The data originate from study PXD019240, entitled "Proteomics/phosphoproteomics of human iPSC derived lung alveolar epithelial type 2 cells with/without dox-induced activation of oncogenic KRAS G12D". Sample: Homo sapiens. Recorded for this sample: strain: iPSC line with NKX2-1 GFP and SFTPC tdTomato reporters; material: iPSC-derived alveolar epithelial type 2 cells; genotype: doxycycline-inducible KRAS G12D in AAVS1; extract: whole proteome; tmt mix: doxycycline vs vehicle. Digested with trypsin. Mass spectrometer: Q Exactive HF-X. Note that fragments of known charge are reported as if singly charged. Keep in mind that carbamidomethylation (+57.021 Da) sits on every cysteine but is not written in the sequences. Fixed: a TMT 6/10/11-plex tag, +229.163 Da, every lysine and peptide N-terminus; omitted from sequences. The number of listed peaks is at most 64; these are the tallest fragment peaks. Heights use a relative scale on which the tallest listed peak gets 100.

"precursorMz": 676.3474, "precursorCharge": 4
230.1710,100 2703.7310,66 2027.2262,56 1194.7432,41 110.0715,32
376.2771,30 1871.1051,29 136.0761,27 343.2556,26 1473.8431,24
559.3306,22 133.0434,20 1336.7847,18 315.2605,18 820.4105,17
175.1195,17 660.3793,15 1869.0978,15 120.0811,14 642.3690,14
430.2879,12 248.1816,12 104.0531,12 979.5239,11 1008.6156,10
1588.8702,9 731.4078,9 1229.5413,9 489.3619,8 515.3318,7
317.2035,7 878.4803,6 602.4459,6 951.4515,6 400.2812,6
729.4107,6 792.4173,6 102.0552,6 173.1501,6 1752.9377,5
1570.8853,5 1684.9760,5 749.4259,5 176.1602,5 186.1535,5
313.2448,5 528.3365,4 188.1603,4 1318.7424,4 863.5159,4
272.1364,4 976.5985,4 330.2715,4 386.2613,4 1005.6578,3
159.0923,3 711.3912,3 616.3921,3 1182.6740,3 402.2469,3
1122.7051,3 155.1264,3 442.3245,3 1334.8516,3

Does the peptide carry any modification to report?
No, nothing to report.

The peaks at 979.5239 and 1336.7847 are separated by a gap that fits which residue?
The match is lysine (K) with a TMT 6/10/11-plex tag: gap 357.2608, residue mass 357.2579.

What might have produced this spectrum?
SLETCMYDHKTFSEILNR
Probability correct: 99%
Could also be: none close

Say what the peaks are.
imm E 102.0552, imm M 104.0531, imm H 110.0715, imm F 120.0811, imm C(cam) 133.0434, imm Y 136.0761, y1 175.1195, intact tag 230.1710, y2-NH3 272.1364, b1 317.2035, y3 402.2469, b2 430.2879, y4 515.3318, b3 559.3306, b4-H2O 642.3690, b4 660.3793, y6 731.4078, a5 792.4173, b5 820.4105, y7 878.4803, b6 951.4515, y8 979.5239, b8 1229.5413, y9 1336.7847, y10 1473.8431, y11 1588.8702

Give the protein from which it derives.
Cytoplasmic dynein 1 heavy chain 1 (DYNC1H1, Q14204), residues 863 to 880.

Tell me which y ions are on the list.
y1, y3, y4, y6, y7, y8, y9, y10 and y11.